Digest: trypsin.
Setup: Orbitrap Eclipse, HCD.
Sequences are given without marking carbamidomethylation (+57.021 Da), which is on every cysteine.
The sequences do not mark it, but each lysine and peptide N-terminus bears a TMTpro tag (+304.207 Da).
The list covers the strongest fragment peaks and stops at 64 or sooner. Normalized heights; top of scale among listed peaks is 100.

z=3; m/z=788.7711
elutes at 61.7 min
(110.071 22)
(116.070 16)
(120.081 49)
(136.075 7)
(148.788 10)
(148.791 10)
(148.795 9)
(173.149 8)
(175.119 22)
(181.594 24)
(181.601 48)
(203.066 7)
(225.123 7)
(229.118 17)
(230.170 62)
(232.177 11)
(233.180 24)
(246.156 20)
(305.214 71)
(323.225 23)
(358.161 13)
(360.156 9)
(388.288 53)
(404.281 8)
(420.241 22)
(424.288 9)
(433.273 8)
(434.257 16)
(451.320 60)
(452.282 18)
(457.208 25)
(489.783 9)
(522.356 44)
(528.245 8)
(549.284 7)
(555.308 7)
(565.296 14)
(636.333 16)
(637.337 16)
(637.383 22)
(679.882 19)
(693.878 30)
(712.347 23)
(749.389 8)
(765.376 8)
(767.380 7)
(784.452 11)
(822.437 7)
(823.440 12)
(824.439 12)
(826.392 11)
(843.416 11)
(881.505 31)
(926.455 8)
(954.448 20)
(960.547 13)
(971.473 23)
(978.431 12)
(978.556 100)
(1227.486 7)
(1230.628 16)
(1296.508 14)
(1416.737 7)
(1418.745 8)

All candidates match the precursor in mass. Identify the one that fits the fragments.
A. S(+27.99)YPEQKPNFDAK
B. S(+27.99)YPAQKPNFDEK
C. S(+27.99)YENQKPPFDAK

Answer C: S(+27.99)YENQKPPFDAK.

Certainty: 90%
Annotation:
451.32,y1
522.36,y2
637.38,y3
784.45,y4
881.51,y5
978.56,y6
489.78,y6^2
420.24,b1
712.35,b3
826.39,b4
954.45,b5
693.88,b6^2
960.55,y6-H2O
565.30,b2-H2O
555.31,a2
926.46,a5
360.16,PFD internal
457.21,PPFD internal
528.25,PPFDA internal
120.08,immonium F
136.08,immonium Y
305.21,tag ion